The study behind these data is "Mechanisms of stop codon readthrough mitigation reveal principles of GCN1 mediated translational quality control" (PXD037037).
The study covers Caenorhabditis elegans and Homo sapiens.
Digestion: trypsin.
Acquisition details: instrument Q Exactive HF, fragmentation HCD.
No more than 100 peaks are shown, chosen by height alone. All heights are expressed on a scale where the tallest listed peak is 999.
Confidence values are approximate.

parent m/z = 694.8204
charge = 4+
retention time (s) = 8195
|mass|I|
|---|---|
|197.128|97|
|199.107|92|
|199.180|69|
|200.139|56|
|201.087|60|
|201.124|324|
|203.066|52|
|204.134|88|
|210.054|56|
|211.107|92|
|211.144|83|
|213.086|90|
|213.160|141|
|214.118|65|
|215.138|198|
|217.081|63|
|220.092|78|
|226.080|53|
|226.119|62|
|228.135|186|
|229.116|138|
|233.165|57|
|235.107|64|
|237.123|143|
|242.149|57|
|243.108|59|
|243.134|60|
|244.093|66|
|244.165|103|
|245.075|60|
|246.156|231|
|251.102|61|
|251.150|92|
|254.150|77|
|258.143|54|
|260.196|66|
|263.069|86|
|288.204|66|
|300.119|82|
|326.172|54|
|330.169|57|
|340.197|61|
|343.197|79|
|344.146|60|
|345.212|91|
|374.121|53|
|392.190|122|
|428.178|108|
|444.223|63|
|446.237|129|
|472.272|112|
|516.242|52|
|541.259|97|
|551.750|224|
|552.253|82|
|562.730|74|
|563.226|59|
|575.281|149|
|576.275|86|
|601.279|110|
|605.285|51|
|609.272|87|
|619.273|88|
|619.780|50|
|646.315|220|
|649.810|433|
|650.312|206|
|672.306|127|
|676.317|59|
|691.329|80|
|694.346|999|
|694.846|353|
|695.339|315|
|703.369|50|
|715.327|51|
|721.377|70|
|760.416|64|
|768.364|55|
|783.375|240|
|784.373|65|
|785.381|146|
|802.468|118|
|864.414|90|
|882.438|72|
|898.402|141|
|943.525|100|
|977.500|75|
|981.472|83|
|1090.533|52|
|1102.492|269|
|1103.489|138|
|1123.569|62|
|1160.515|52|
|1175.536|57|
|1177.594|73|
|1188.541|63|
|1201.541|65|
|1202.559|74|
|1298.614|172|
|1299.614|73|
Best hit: LNQEEM[Oxidation]RDWIM[Oxidation]PVGFDHAEAEAR [99%]
Molecular formula: C118H178N34O40S2 | Calculated mass: 2775.2381 Da | Precursor error: +5.2 ppm | Share of listed intensity explained: 31% | Backbone bonds with an ion: 10 of 22 | Neutral mass: 2775.252 Da
Annotated peaks: 200.139: a2, 211.107: b2-17, 228.135: b2, 246.156: y2, 254.150: internal-PVG, 392.190: y7(2+), 446.237: y4, 516.242: internal-PVGFD, 551.750: y10(2+), 552.253: y10(2+) M+1, 575.281: y5, 601.279: y11(2+), 646.315: y6, 649.810: y12(2+), 650.312: y12(2+) M+1, 783.375: y7, 784.373: y7 M+1, 898.402: y8, 1102.492: y10, 1103.489: y10 M+1, 1298.614: y12, 1299.614: y12 M+1